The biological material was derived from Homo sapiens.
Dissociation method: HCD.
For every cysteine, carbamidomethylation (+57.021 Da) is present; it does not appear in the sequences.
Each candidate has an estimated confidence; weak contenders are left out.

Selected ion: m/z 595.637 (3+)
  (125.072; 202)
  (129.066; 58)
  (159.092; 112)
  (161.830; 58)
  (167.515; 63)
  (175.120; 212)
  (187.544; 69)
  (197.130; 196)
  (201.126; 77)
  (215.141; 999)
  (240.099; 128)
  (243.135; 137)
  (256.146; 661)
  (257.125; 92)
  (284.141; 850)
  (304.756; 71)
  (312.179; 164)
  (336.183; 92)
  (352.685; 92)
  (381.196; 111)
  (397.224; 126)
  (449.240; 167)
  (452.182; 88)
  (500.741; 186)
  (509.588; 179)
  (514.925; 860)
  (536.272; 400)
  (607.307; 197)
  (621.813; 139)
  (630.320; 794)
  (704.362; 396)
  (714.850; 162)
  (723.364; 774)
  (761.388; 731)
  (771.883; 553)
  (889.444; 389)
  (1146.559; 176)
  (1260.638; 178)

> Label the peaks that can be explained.
- 175.120: y1 +R
- 312.179: y2 +H
- 449.240: y3 +H
- 536.272: y4 +S
- 607.307: y5 +A
- 704.362: y6 +P
- 352.685: y6²⁺
- 761.388: y7 +G
- 381.196: y7²⁺
- 889.444: y8 +Q
- 1146.559: y10 +EQ
- 630.320: y11²⁺ +L
- 723.364: y12²⁺ +W
- 771.883: y13²⁺ +P
- 514.925: y13³⁺
- 243.135: b2 +EL
- 500.741: y9-NH3²⁺
- 621.813: y11-NH3²⁺
- 714.850: y12-NH3²⁺
- 215.141: a2
- 256.146: int(PW-CO)
- 257.125: int(QQ)
- 284.141: int(PW)
- 397.224: int(LPW)
- 159.092: immonium W

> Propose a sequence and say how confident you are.
ELPWLEQQGPASHHR [99%]